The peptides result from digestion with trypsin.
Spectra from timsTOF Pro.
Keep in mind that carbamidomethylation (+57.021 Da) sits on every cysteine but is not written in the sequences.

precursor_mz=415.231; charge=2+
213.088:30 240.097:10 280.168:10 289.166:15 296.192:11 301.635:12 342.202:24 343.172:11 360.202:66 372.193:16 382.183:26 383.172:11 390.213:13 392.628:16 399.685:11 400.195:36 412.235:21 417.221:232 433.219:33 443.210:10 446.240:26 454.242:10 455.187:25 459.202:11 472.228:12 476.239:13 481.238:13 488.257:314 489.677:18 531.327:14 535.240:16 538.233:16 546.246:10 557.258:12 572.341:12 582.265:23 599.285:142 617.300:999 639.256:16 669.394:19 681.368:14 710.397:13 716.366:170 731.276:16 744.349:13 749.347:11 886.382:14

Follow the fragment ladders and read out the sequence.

Precursor at m/z 415.231 and 2+, hence neutral mass 828.447 Da.

Take water plus a proton (19.018) as the start and read the y series from the C-terminus:
y ion 289.166: +270.148 = possibly N + R (order not shown)
y ion 360.202: +71.036 = A
y ion 417.221: +57.019 = G
y ion 488.257: +71.036 = A
y ion 617.300: +129.043 = E
y ion 716.366: +99.066 = V
From the last y ion to the whole peptide (MH+): 113.09 = L/I

Combined: LVEAGA(270.148 Da). These steps give only the mass of each gap. I and L are not distinguished.

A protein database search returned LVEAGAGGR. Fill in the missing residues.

GGR accounts for the 270.148 gap (calc. 270.144).
The peptide's calculated mass is 828.445 Da.

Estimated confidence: 0.99
Peak annotations: 289.166 = y3 | 342.202 = b3 | 343.172 = y4-NH3 | 360.202 = y4 | 400.195 = y5-NH3 | 417.221 = y5 | 488.257 = y6 | 599.285 = y7-H2O | 617.300 = y7 | 716.366 = y8